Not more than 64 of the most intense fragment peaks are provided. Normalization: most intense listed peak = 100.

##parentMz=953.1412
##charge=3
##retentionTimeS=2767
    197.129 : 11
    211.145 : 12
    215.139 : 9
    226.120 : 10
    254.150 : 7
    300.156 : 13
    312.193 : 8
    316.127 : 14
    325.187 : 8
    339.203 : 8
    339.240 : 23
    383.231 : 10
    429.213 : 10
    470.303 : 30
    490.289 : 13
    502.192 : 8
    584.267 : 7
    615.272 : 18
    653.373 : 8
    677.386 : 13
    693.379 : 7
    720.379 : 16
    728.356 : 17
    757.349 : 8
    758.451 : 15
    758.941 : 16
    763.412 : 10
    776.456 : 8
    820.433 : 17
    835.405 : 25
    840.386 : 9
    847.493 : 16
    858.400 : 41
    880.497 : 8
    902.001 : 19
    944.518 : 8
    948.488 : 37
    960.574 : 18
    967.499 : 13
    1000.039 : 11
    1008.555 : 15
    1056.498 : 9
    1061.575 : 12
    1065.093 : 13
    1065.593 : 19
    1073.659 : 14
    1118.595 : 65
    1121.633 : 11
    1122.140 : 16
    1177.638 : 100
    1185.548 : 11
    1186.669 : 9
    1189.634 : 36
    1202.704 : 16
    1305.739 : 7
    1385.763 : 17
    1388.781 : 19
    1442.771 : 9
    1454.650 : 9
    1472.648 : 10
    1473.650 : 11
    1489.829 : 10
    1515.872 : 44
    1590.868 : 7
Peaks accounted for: internal-GPV 254.150, b(3) 312.193, internal-GPVA 325.187, b(4) 383.231, y(4) 490.289, y(13)^2+ 693.379, y(6) 720.379, y(15)-H2O^2+ 763.412, y(7) 835.405, b(8)-H2O 840.386, b(8) 858.400, y(8) 948.488, b(10) 1056.498, y(9) 1061.575, y(10) 1118.595, b(11) 1185.548, y(11) 1189.634, y(13) 1385.763, y(14) 1442.771, b(14)-H2O 1454.650, b(14) 1472.648, b(14) iso1 1473.650
Putative IDs:
* TPLASWSDPTEETGPVAGILDTETLEK 0.98
Modifications: none
Chemical formula: C125H197N29O47
Calculated mass: 2856.3917 Da
Precursor mass error: +3.5 ppm
Cleavages seen: 14 of 26
Likely also present: IGEWELIQESGVPLKPLFGPGYTGIR/3 at m/z 952.85, with b(3) 300.156, y(8) 820.433, y(9) 967.499, y(11) 1177.638, y(12) 1305.739, y(14) 1515.872

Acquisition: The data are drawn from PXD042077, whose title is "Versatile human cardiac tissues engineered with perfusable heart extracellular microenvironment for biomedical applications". The biological material was derived from Sus scrofa domesticus. The sample: material: decellularized heart extracellular matrix hydrogel. Enzyme: trypsin. Data were collected with HCD fragmentation on Q Exactive HF.